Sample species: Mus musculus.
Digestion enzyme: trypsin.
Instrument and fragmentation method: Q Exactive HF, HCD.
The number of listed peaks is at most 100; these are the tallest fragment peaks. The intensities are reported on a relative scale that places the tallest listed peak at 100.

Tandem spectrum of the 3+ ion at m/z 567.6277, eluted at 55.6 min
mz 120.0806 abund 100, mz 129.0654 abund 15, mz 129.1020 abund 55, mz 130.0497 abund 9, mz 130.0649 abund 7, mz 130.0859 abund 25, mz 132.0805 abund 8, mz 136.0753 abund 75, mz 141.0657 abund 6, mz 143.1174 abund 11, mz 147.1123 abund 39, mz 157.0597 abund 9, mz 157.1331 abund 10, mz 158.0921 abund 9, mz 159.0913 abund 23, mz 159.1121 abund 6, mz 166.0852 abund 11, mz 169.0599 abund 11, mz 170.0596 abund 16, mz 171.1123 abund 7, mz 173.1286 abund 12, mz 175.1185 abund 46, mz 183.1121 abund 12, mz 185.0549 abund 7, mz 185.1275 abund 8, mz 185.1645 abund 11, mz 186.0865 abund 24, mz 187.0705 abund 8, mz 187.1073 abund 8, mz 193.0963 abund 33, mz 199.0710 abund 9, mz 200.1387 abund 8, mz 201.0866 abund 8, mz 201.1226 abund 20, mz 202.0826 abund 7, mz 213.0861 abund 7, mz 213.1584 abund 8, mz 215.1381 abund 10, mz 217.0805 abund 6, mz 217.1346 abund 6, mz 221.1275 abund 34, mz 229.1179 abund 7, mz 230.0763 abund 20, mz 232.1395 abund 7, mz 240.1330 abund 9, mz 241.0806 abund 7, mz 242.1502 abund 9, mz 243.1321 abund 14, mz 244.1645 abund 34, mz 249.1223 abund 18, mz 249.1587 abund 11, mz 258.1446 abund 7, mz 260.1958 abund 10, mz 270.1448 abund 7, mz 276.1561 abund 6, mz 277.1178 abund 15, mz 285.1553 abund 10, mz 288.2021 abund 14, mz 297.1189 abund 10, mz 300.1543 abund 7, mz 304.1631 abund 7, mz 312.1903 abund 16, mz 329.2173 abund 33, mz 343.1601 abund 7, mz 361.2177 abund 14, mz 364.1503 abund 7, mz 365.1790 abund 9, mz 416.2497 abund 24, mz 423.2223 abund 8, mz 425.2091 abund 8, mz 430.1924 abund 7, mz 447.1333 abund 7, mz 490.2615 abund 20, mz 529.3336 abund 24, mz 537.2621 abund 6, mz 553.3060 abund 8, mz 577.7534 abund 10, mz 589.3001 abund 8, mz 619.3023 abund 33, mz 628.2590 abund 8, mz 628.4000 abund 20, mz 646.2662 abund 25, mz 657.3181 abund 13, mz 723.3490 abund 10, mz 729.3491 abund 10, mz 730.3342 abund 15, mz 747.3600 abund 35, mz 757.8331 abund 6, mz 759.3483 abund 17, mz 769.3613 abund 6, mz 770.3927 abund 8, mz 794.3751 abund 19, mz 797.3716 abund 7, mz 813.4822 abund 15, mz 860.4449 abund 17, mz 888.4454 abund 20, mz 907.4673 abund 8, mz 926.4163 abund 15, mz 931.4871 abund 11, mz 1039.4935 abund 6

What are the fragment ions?
y1 +R at 175.1185, y3 +SV at 361.2177, y4 +E at 490.2615, y5 +E at 619.3023, y6 +Q at 747.3600, y7 +L at 860.4449, y8 +A at 931.4871, b2 +LS at 201.1226, b3 +G at 258.1446, b7 at 657.3181, y1-NH3 at 158.0921, y6-H2O at 729.3491, y6-NH3 at 730.3342, y6-H2O²⁺ at 365.1790, b2-H2O at 183.1121, b3-H2O at 240.1330, a2 at 173.1286

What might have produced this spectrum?
LSGAQAELALQEESVR
Estimated confidence: very strong

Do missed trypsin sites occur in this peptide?
No missed cleavages.